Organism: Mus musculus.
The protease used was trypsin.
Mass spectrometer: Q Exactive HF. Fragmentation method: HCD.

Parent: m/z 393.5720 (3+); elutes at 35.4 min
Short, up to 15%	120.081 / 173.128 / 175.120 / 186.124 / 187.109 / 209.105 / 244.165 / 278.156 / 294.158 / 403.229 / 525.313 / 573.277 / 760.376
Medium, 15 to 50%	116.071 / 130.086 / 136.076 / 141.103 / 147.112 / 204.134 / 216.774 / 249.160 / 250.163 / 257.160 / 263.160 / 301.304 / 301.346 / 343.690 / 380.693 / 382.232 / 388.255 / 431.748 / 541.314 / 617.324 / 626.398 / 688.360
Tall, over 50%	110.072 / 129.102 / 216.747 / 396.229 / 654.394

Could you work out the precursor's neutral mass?
Subtract 1.00728 from the m/z and multiply the result by 3: 1177.694 Da.

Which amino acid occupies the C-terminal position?
K (lysine).

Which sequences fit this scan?
AAREILHAIGK
How sure: almost certain, 99%
Other possibilities: n/a

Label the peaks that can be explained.
110.07 = Imm-H | 654.39 = b_6 | 396.23 = b_7^2 | 129.10 = y_1-H2O | 147.11 = y_1 | 204.13 = y_2 | 431.75 = b_8^2 | 541.31 = b_5 | 130.09 = y_1-NH3 | 388.26 = y_4 | 263.16 = y_5^2 | 626.40 = a_6 | 525.31 = y_5 | 209.11 = int. HA | 187.11 = y_2-NH3 | 186.12 = y_2-H2O

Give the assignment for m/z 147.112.
The signal at m/z 147.112 is annotated y_1: the last residue (K), charge 1+.

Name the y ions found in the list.
y1, y2, y4 and y5.

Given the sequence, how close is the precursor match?
Calculation gives m/z 393.5717, hence an error of +0.9 ppm.